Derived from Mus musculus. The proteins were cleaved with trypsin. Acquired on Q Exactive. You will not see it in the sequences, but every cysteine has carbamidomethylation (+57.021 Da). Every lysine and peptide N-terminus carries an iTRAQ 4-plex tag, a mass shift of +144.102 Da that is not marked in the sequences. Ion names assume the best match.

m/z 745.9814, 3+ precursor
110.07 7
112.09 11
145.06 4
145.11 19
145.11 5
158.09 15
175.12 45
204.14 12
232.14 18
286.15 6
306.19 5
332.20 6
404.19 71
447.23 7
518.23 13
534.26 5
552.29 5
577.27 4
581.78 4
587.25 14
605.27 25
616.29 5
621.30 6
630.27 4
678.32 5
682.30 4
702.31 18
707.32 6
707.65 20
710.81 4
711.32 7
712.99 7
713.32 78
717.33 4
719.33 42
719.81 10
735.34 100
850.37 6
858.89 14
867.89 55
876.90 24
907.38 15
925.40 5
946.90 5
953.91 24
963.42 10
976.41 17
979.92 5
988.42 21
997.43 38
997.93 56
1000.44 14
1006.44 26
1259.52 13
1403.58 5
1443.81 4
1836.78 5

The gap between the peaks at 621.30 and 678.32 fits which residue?
The interval measures 57.02 and matches glycine (G), residue mass 57.02.

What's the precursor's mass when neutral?
It is 2234.922 Da, since (m/z − 1.00728) × 3 gives that value.

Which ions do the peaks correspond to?
112.09 is immonium R-NH3; 145.06 is GS internal; 145.11 is cleaved tag; 158.09 is y1-NH3; 175.12 is y1; 204.14 is a1; 232.14 is b1; 286.15 is y3-NH3; 404.19 is b3; 447.23 is y5; 518.23 is b5; 534.26 is y6; 577.27 is a6; 581.78 is b12 2+; 587.25 is b6-H2O; 605.27 is b6; 616.29 is b13-H3PO4 2+; 621.30 is y7; 678.32 is y8; 682.30 is y16-H3PO4 2+; 702.31 is b15-H3PO4 2+; 710.81 is y17-H3PO4 2+; 713.32 is precursor-H3PO4 3+; 717.33 is y9-H2O; 735.34 is y9; 850.37 is y10; 867.89 is y21-H3PO4 2+; 907.38 is y11; 925.40 is y22-H3PO4 2+; 946.90 is b22-H3PO4 2+; 953.91 is y23-H3PO4 2+; 976.41 is y12-H3PO4

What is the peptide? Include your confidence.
{"SGDGGSLGSGSRS[+79.9663]GDGGSSGSGAR": "very likely, 95%"}

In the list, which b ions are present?
b1, b3, b5, b6 and b12.

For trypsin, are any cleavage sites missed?
Yes: after R12 (1 in all).

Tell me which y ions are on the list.
y1, y5, y6, y7, y8, y9, y10 and y11.

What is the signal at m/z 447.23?
m/z 447.23 represents y5, namely the last 5 residues (GSGAR), charge 1+.